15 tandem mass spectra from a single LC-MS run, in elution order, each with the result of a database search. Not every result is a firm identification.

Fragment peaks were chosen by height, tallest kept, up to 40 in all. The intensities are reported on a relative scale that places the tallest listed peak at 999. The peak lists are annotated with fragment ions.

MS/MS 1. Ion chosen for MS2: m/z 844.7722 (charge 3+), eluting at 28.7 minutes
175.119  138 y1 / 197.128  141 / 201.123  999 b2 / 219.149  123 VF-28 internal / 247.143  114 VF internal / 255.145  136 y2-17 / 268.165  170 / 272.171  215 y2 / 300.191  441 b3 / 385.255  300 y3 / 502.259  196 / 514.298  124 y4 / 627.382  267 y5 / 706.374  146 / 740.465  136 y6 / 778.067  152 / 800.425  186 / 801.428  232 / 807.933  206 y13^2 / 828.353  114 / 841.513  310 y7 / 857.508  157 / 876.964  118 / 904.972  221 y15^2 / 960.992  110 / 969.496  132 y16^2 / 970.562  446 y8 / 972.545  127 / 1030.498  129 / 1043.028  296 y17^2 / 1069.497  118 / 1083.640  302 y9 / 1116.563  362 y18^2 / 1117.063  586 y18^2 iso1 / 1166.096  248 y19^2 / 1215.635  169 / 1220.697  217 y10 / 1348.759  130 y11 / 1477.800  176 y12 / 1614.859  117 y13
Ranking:
* SIVFFEGHHEQHLETILELPR picked at isotope +1: 99%
Intensity explained: 75%

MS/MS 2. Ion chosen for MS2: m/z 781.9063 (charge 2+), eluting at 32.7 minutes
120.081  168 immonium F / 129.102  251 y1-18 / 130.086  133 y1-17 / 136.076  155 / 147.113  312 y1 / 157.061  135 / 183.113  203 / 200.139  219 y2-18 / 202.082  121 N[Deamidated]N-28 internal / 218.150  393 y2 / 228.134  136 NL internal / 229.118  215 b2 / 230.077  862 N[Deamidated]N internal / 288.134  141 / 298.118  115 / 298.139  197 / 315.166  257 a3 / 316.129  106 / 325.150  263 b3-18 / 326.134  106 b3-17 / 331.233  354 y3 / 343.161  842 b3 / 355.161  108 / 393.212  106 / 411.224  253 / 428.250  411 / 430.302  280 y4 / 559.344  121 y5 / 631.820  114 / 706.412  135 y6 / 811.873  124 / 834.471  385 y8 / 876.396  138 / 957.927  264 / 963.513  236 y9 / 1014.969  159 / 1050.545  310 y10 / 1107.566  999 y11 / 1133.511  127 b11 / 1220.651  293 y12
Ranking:
* LN[Deamidated]NLGSEGAFEVLAK: 75%
* LNN[Deamidated]LGSEGAFEVLAK: 20%

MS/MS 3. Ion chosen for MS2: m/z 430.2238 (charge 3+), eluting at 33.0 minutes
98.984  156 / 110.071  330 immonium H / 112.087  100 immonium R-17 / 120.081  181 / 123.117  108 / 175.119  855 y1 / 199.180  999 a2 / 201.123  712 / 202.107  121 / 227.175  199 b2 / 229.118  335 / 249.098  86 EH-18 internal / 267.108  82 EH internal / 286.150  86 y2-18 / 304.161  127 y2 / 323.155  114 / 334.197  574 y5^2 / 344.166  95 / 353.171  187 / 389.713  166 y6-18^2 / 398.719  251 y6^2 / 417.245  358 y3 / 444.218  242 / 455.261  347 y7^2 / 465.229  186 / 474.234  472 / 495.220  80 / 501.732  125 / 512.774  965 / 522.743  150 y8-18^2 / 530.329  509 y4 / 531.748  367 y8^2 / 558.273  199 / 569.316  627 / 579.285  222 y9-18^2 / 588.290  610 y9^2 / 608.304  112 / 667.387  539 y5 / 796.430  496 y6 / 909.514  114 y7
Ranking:
* ILDIEHLLER plus a calcium ion in place of two protons (+37.947 Da), site not determined: 90%

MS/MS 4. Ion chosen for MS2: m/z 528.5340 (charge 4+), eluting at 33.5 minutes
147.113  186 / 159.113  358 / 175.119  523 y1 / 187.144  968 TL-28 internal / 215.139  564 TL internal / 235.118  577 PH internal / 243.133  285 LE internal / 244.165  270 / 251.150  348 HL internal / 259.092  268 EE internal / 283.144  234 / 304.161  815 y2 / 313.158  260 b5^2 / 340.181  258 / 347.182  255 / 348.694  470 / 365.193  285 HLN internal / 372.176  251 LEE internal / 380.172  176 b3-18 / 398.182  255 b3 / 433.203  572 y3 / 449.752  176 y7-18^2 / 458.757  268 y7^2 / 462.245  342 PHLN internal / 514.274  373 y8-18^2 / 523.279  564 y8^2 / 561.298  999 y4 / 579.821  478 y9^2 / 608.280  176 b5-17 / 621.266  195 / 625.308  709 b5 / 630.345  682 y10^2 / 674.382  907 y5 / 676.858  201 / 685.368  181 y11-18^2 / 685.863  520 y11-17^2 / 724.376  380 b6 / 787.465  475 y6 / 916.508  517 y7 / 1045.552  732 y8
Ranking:
* YPHLNVQTLEELLKQ[Deamidated]ER: 99%
Intensity explained: 86%

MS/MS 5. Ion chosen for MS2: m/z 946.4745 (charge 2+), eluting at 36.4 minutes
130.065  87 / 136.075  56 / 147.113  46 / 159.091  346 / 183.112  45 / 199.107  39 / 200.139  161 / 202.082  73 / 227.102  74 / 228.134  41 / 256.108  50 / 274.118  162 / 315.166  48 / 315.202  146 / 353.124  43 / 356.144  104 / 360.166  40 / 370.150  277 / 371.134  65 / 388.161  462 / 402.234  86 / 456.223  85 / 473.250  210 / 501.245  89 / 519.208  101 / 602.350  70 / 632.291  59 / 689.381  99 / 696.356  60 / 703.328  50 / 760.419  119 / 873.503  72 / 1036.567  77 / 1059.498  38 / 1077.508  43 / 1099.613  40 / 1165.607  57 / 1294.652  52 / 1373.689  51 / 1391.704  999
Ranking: no reliable match

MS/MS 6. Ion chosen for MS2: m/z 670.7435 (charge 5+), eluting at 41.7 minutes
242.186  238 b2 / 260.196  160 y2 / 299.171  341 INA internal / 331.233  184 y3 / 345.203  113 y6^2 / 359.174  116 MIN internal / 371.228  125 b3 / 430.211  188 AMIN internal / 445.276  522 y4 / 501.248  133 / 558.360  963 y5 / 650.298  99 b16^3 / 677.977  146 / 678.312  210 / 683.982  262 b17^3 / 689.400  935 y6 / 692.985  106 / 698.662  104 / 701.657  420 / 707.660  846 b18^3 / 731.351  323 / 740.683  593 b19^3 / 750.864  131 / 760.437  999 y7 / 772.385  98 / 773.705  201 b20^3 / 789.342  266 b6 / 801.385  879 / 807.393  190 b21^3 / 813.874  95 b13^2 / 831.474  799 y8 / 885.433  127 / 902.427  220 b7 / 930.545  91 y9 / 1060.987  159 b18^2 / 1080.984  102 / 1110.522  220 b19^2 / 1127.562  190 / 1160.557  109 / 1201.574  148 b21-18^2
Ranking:
* LKEEC[Propionamide]DIPIFHDDQHGTAVVTVAAMINALK: 70%
* something else: 30%

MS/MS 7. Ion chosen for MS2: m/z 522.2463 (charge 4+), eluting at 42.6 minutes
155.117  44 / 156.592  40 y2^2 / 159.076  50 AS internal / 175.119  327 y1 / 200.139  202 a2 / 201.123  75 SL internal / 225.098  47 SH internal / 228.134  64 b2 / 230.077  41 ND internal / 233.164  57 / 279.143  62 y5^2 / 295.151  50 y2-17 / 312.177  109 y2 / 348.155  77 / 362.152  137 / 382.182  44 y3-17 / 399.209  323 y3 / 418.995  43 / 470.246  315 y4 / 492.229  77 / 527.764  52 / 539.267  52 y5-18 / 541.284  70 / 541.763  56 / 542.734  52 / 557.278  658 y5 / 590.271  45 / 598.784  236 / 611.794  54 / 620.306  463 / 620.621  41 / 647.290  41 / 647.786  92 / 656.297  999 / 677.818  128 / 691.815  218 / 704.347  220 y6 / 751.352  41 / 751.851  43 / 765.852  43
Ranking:
* NIASLGEIFVNDAFSASHR and a calcium ion in place of two protons (+37.947 Da), position not fixed by the fragments: 40%
* something else: 60%

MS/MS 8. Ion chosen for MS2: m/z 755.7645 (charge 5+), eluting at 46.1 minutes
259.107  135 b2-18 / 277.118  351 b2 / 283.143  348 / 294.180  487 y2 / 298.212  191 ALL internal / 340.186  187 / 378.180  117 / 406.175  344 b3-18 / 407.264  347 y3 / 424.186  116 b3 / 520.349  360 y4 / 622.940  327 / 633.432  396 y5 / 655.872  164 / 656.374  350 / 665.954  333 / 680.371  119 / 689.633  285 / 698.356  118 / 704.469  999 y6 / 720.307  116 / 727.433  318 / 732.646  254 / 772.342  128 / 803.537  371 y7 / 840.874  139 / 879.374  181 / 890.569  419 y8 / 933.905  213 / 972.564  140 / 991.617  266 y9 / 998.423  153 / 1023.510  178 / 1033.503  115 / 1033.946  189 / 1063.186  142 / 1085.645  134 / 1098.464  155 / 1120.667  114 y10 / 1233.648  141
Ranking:
* EFFYPVDREDSMETHFVHADEAETSVALLLFK picked at isotope +2: 90%
Intensity explained: 49%

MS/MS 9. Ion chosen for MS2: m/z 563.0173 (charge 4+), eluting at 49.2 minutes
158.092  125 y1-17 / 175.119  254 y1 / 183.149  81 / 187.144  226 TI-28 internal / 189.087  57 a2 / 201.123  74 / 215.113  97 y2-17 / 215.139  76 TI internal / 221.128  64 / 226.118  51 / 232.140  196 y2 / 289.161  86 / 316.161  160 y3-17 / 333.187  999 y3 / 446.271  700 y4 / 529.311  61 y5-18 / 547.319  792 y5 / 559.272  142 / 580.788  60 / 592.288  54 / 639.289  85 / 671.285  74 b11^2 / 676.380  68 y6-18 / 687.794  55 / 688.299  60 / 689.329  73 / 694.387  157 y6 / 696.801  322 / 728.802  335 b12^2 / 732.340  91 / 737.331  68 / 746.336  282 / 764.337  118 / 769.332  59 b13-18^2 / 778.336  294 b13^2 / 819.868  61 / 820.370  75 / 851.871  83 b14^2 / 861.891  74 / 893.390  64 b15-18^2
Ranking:
* DTDKPFLM[Oxidation]PIEDVFTITGR, carrying a calcium ion in place of two protons (+37.947 Da) at an undetermined site: 40%
* something else: 60%

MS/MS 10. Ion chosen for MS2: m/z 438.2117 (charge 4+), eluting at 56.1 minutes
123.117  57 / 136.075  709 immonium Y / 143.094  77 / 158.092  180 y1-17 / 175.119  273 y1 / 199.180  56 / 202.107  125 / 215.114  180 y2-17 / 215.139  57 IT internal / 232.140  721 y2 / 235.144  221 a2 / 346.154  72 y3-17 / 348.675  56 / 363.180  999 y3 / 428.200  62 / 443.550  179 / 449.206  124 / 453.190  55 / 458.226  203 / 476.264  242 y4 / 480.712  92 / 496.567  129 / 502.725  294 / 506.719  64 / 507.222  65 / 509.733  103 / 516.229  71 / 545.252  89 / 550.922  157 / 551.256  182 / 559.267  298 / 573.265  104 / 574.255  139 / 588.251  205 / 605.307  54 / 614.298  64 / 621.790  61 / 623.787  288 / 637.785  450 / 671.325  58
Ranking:
* VYDTGMITILEIMGR with a calcium ion in place of two protons (+37.947 Da) (unlocalised): 40%
* something else: 60%

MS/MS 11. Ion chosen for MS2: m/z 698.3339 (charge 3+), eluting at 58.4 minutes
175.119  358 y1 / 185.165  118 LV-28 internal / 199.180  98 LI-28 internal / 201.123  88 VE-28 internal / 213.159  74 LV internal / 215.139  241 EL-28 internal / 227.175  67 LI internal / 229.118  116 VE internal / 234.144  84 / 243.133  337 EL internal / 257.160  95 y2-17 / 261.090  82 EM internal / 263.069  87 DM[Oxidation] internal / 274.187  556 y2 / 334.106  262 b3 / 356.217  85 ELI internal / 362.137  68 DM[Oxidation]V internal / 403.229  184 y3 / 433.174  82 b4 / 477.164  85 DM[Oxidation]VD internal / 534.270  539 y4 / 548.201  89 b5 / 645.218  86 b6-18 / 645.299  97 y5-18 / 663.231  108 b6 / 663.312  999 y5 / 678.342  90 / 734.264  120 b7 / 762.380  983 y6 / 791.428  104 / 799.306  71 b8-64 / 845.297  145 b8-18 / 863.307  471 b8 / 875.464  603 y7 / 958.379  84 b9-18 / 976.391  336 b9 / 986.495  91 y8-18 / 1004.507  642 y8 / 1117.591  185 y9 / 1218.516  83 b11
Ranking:
* ADM[Oxidation]VDDAELIELVEMEVR: 75%
* something else: 25%

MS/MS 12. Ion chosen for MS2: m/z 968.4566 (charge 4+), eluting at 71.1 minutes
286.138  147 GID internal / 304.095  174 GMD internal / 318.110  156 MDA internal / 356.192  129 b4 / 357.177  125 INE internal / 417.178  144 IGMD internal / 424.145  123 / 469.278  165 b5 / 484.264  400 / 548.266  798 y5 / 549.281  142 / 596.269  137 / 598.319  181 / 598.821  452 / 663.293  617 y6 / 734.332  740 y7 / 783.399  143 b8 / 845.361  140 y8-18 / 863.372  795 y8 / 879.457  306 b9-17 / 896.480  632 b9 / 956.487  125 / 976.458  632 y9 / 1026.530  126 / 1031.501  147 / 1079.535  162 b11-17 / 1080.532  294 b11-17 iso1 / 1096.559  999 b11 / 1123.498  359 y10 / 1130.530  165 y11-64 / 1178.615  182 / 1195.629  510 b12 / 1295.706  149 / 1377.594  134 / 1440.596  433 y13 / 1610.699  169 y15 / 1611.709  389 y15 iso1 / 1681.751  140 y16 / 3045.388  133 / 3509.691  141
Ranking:
* AVANINEALAEVVIGMDAYDQAGIDMAM[Oxidation]IEADGTENK picked at isotope +2: 85%
* something else: 15%
Intensity explained: 79%

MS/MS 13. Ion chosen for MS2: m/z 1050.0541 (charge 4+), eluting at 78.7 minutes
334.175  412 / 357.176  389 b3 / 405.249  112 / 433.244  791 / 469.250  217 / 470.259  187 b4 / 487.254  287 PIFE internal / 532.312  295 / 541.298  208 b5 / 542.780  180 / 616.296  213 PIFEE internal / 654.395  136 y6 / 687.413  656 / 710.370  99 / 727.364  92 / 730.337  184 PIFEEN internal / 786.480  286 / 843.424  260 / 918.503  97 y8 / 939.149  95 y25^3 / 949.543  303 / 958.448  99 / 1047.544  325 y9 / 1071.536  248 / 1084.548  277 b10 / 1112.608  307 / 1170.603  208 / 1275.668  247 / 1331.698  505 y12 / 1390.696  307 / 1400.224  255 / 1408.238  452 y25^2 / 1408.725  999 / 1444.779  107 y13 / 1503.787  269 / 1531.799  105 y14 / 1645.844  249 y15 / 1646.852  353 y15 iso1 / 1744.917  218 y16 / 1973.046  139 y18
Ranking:
* NIELAEATLELAIPIFEENIDLVNSLGNIETYHTGLVK picked at isotope +1: 55%
* NIELAEATLELAIPIFEEN[Deamidated]IDLVNSLGNIETYHTGLVK: 30%
* something else: 15%

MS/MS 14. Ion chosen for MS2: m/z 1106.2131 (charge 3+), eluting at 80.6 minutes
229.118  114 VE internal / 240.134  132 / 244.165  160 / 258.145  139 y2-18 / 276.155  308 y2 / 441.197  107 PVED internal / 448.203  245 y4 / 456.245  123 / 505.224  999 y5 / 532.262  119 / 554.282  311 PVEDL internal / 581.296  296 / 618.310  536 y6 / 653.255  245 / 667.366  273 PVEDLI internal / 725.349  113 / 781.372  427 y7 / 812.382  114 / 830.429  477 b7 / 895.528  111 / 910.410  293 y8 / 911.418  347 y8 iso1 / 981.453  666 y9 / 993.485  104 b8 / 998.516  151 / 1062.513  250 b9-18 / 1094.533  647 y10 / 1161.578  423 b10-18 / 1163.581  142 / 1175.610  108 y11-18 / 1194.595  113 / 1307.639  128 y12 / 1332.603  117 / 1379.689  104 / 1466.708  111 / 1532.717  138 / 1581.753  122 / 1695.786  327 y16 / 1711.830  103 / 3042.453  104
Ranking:
* YPVEDLIYSVLLGSAN[Deamidated]DSANVLAEYIGGDEK picked at isotope +1: 65%
* YPVEDLIYSVLLGSANDSAN[Deamidated]VLAEYIGGDEK picked at isotope +1: 20%
* something else: 15%

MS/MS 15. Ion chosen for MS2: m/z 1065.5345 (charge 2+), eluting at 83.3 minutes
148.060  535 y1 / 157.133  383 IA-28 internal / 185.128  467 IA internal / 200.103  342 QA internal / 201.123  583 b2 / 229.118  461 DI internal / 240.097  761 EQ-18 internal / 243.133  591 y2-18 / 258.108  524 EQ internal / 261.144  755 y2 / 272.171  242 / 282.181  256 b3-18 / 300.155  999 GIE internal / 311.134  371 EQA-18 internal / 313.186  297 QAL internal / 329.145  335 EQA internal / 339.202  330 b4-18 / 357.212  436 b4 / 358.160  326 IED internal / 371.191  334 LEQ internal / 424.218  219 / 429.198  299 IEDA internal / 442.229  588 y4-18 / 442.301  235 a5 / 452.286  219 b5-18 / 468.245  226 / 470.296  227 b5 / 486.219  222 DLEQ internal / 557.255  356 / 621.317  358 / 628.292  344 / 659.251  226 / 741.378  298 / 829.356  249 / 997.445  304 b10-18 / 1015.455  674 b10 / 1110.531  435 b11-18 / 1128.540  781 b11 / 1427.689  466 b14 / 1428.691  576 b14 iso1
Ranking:
* LSVGIEDADDIIADLEQALE picked at isotope +1: 90%
Intensity explained: 85%

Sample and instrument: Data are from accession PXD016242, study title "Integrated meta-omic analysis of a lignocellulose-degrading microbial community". Experimental condition: organism: SEM1b microbial consortium (Ruminiclostridium thermocellum, Coprothermobacter proteolyticus, Methanothermobacter thermautotrophicus and others); material: cells from culture; medium: spruce cellulose medium; time: 18 h. Digestion of the proteins employed trypsin. Recorded with HCD fragmentation (instrument: Q Exactive).